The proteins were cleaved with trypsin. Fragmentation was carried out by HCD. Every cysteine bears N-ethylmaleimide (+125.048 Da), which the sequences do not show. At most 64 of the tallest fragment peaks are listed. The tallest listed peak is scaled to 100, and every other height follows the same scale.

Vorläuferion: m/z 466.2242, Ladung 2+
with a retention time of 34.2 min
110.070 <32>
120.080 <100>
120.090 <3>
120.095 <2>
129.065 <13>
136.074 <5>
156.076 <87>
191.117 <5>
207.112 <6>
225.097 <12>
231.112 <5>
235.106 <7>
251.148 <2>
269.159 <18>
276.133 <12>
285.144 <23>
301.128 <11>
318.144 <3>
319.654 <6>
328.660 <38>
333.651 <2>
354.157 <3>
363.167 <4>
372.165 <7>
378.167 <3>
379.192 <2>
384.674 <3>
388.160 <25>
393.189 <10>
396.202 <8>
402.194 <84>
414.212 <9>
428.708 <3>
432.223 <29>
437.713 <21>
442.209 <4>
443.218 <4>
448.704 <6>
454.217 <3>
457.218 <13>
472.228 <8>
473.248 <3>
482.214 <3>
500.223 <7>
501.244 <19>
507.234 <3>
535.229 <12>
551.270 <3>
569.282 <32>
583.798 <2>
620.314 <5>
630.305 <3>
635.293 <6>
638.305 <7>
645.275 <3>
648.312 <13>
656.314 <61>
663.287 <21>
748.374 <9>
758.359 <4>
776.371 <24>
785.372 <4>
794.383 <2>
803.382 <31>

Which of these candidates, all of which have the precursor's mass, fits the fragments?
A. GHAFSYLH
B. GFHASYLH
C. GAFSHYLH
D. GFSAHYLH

The answer is C. A count of matched b and y ions gives 7 for A, 7 for B, 16 for C and 10 for D.

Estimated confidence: almost certain
Ion assignments:
| m/z | ion |
|---|---|
| 156.076 | y1 |
| 269.159 | y2 |
| 432.223 | y3 |
| 569.282 | y4 |
| 285.144 | y4²⁺ |
| 656.314 | y5 |
| 328.660 | y5²⁺ |
| 803.382 | y6 |
| 402.194 | y6²⁺ |
| 437.713 | y7²⁺ |
| 129.065 | b2 |
| 276.133 | b3 |
| 363.167 | b4 |
| 500.223 | b5 |
| 663.287 | b6 |
| 776.371 | b7 |
| 251.148 | y2-H2O |
| 414.212 | y3-H2O |
| 551.270 | y4-H2O |
| 638.305 | y5-H2O |
| 319.654 | y5-H2O²⁺ |
| 785.372 | y6-H2O |
| 393.189 | y6-H2O²⁺ |
| 428.708 | y7-H2O²⁺ |
| 482.214 | b5-H2O |
| 645.275 | b6-H2O |
| 758.359 | b7-H2O |
| 472.228 | a5 |
| 635.293 | a6 |
| 748.374 | a7 |
| 457.218 | parent-H2O²⁺ |
| 207.112 | int. FS-CO |
| 225.097 | int. SH |
| 235.106 | int. FS |
| 301.128 | int. HY |
| 354.157 | int. FSH-H2O |
| 372.165 | int. FSH |
| 388.160 | int. SHY |
| 501.244 | int. SHYL |
| 535.229 | int. FSHY |
| 110.070 | immonium H |
| 120.080 | immonium F |
| 136.074 | immonium Y |